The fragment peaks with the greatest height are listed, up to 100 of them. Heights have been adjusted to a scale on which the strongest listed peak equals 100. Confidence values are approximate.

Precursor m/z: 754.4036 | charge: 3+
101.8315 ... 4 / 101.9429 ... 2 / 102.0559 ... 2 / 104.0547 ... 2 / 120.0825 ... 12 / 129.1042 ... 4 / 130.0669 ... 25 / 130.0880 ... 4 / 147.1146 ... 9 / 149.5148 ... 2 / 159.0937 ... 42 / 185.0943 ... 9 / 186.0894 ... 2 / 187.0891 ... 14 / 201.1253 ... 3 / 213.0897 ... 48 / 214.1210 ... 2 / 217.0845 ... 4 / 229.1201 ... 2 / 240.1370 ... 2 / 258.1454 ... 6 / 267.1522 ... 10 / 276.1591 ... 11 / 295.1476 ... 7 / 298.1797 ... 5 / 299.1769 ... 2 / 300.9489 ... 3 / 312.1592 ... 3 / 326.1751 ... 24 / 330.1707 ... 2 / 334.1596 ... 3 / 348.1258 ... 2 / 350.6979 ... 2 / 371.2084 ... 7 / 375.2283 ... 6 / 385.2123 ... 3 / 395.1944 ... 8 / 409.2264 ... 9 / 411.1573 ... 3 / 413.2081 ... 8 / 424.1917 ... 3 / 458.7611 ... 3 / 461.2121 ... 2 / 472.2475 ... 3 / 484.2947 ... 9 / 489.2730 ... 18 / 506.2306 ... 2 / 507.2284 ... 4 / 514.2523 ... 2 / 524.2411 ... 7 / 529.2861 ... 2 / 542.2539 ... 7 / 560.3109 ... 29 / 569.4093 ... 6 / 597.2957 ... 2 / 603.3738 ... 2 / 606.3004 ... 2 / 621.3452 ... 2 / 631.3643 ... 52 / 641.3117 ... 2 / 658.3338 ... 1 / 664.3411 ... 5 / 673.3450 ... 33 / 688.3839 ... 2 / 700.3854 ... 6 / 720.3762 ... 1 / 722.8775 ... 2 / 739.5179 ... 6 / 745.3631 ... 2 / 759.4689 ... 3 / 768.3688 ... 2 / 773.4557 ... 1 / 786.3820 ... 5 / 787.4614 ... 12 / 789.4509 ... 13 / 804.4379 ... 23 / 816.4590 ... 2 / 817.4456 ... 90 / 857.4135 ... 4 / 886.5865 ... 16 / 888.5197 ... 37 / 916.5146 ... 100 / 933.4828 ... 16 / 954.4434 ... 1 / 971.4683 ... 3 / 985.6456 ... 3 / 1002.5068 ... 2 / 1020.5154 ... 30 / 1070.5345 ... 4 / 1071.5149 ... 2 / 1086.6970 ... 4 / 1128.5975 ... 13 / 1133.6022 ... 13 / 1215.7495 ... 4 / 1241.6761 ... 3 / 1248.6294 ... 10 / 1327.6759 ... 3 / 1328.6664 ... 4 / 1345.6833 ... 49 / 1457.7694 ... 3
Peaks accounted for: [(102.06, "Imm-E"), (104.05, "Imm-M"), (120.08, "Imm-F"), (129.10, "y1-H2O"), (130.09, "y1-NH3"), (147.11, "y1"), (159.09, "Imm-W"), (185.09, "int PD-CO"), (186.09, "int AN"), (201.13, "int LS"), (213.09, "int PD"), (214.12, "int NV"), (217.08, "int SE"), (229.12, "int DL"), (258.15, "y2-H2O"), (276.16, "y2"), (299.18, "int LAN"), (312.16, "int VPD"), (326.18, "int PDL"), (330.17, "int LSE"), (334.16, "int FW"), (348.13, "int SEM"), (371.21, "b3"), (375.23, "y3"), (409.23, "b6²⁺"), (413.21, "int PDLS"), (458.76, "b7²⁺"), (461.21, "int LSEM"), (472.25, "y4-NH3"), (484.29, "b4"), (489.27, "y4"), (542.25, "int PDLSE"), (560.31, "y5"), (621.35, "b10²⁺"), (631.36, "b5"), (664.34, "y12-H2O²⁺"), (673.35, "y12²⁺"), (720.38, "b12-H2O²⁺"), (722.88, "y13²⁺"), (789.45, "a6"), (804.44, "y7"), (817.45, "b6"), (888.52, "a7"), (916.51, "b7"), (933.48, "y8"), (1002.51, "y9-H2O"), (1020.52, "y9"), (1128.60, "b9"), (1133.60, "y10"), (1241.68, "b10"), (1248.63, "y11"), (1327.68, "y12-H2O"), (1328.67, "y12-NH3"), (1345.68, "y12"), (1457.77, "b12")]
Best hit: RVDLFWVPDLSEMLANVEK, 99%
Precursor error: +14.5 ppm; Share of listed intensity explained: 80%; Measured neutral mass: 2260.189 Da; Order not shown by the fragments: R1-D3, M13-L14

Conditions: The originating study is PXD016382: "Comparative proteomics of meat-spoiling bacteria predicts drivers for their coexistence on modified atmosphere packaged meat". The sample: material: bacterial cells; medium: meat simulation medium; time: exponential growth phase. Proteins were digested with trypsin. Tandem mass spectra were obtained on Q Exactive HF-X by means of HCD fragmentation.